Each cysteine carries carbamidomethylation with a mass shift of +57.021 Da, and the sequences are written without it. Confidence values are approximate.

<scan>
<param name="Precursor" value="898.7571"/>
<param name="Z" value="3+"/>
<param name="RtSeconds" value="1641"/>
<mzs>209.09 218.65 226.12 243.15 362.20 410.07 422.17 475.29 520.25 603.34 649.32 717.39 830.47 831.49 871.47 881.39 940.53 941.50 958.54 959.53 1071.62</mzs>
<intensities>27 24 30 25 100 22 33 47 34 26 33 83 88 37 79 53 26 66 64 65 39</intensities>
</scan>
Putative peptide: NKNYDNNDLDDTNSIQLNQISQK
ID confidence: 90%
Could also be: none close
Mods: none; Elemental formula: C110H176N34O45; Calculated monoisotopic mass: 2693.2529 Da; Precursor error: -1.3 ppm; Matched intensity: 69%; Bonds covered: 9 of 22; Observed mass: 2693.249 Da; Residues the ladder does not order: N1-K2, N3-Y4, D5-S14, S21-K23
Fragment assignments: 226.12 (b2-17), 243.15 (b2), 362.20 (y3), 475.29 (y4), 520.25 (b4), 603.34 (y5), 717.39 (y6), 830.47 (y7), 940.53 (y8-18), 941.50 (y8-17), 958.54 (y8), 959.53 (y8 M+1), 1071.62 (y9)

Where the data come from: Recorded for this sample: organism: Plasmodium falciparum. Digestion enzyme: trypsin. Frag. method: HCD.